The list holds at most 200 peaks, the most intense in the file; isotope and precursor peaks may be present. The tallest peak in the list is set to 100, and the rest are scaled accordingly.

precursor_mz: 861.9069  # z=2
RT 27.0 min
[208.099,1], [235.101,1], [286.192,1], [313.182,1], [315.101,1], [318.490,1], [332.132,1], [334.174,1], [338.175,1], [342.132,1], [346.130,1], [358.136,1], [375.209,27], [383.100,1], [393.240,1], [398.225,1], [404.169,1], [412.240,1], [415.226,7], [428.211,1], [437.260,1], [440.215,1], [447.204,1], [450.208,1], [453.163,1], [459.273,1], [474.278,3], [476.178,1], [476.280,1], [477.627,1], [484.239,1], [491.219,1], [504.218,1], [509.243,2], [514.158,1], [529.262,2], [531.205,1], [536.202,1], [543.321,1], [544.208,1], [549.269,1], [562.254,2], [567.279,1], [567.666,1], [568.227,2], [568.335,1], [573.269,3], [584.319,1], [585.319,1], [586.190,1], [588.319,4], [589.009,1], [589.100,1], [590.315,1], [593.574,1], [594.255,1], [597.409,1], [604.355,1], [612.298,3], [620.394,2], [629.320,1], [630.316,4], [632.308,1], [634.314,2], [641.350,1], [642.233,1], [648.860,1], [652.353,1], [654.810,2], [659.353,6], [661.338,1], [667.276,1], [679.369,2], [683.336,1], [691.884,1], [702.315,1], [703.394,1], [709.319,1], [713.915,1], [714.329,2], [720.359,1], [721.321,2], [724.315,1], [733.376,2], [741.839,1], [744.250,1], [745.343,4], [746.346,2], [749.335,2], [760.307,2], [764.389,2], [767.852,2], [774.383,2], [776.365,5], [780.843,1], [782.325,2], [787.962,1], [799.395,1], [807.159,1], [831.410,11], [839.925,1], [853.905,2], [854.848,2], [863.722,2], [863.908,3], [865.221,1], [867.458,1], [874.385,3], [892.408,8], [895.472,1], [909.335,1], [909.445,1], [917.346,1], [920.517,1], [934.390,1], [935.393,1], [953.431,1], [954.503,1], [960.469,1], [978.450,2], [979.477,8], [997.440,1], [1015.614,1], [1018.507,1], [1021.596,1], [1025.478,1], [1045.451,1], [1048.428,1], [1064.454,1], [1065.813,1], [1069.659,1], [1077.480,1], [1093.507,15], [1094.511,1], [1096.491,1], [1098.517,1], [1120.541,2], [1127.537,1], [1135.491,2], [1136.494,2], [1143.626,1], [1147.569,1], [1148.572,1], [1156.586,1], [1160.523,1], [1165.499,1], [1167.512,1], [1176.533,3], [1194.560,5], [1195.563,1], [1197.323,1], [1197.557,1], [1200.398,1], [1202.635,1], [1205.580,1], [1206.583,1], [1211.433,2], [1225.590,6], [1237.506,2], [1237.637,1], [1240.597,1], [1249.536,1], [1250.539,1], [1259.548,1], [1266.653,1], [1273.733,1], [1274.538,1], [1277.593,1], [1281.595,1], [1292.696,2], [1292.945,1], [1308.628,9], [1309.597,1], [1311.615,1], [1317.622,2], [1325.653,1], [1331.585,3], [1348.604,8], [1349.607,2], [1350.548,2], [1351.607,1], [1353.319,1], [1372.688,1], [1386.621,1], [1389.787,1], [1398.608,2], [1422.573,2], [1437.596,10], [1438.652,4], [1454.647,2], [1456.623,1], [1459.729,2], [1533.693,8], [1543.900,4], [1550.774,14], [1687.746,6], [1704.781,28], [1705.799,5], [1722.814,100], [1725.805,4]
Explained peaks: 375.209 -> y3+; 474.278 -> y4+; 588.319 -> y5+; 659.353 -> y6+; 774.383 -> y7+; 831.410 -> y8+; 1093.507 -> y10+; 1194.560 -> y11+; 654.810 -> y12++; 415.226 -> b4+; 529.262 -> b5+; 630.316 -> b6+; 745.343 -> b7+; 892.408 -> b8+; 1064.454 -> b10+; 1135.491 -> b11+; 1249.536 -> b12+; 1348.604 -> b13+; 960.469 -> y9-H2O+; 1176.533 -> y11-H2O+; 1533.693 -> y14-NH3+; 612.298 -> b6-H2O+; 874.385 -> b8-H2O+; 1331.585 -> b13-NH3+; 1722.814 -> precursor+; 358.136 -> internal GDAN; 746.346 -> b7+ M+1; 1094.511 -> y10+ M+1; 1136.494 -> b11+ M+1; 1195.563 -> y11+ M+1; 1250.539 -> b12+ M+1; 1349.607 -> b13+ M+1
Matches:
1. TALENTDFGDANVPMK (secure, 98%)
PTMs: none
Formula: C73H115N19O27S
Calculated monoisotopic mass: 1721.7931 Da
Error: +3.6 ppm
Matched intensity: 46%

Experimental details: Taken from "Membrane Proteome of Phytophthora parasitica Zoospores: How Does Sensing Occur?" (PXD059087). Sampled organism(s): Phytophthora nicotianae. Digestion of the proteins employed trypsin. What were the spectra measured on? timsTOF Pro.